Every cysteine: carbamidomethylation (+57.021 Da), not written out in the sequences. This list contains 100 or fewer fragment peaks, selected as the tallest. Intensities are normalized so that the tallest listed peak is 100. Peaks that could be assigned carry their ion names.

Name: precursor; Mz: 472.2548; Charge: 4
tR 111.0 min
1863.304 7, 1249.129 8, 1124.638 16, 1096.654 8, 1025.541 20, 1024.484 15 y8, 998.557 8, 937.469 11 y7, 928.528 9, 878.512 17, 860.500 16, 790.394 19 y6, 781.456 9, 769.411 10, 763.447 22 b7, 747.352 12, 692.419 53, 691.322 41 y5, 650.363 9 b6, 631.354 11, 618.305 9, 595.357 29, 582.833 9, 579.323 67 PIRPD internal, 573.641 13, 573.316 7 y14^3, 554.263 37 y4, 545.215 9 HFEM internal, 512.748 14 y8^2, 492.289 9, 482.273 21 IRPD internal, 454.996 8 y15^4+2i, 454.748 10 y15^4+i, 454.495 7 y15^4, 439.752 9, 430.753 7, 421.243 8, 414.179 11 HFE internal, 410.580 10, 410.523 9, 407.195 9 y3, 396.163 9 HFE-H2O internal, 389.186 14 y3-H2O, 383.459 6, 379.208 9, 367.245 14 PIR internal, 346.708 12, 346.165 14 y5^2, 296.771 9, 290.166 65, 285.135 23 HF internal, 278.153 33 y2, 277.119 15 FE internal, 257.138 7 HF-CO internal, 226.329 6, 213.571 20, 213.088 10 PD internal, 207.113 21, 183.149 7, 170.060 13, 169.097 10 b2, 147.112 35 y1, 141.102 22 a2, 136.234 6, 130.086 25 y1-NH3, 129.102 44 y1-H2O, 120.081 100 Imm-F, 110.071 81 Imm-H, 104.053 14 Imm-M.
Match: APIRPDIVSFVHFEMK (confident, 99%)
Modified residues: none; Elemental formula: C88H136N22O22S; Calculated mass: 1884.9920 Da; Precursor error: -1.0 ppm; Explained intensity: 62%; Bond coverage: 12 of 15; Neutral mass: 1884.990 Da

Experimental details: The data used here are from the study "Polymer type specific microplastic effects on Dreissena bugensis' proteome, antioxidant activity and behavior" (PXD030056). Organism of origin: Dreissena rostriformis bugensis. Recorded for this sample: material: digestive gland. Digestion protease: trypsin. MS instrument: Q Exactive HF-X.